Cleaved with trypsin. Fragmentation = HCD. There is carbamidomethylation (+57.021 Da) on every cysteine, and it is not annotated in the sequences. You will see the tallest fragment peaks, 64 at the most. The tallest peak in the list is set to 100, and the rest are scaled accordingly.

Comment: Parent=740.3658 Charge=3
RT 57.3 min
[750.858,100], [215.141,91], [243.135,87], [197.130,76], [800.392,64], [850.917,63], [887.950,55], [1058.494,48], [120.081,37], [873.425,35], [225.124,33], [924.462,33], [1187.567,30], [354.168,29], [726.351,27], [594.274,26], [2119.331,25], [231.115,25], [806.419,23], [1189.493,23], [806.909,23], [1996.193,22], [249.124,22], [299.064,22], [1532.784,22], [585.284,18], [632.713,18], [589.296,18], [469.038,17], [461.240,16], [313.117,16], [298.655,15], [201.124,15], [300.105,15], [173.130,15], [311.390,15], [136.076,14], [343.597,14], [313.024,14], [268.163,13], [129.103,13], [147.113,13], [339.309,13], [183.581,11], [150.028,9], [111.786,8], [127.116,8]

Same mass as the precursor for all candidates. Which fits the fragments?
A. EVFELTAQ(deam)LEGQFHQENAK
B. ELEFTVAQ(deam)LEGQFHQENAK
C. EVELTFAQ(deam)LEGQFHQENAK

B, peptide ELEFTVAQ(deam)LEGQFHQENAK. Matched ions (b and y): 9 for A, 13 for B and 9 for C.

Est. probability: 99%
Matched peaks:
120.081  imm(F)
129.103  y1-H2O
147.113  y1
201.124  y2-NH3
215.141  a2
225.124  b2-H2O
231.115  FT-H2O internal
243.135  b2
249.124  FT internal
354.168  b3-H2O
461.240  y4
589.296  y5
594.274  y10++
726.351  y6
750.858  y13++
800.392  y14++
850.917  y15++
873.425  y7
924.462  y16++
1058.494  y9
1187.567  y10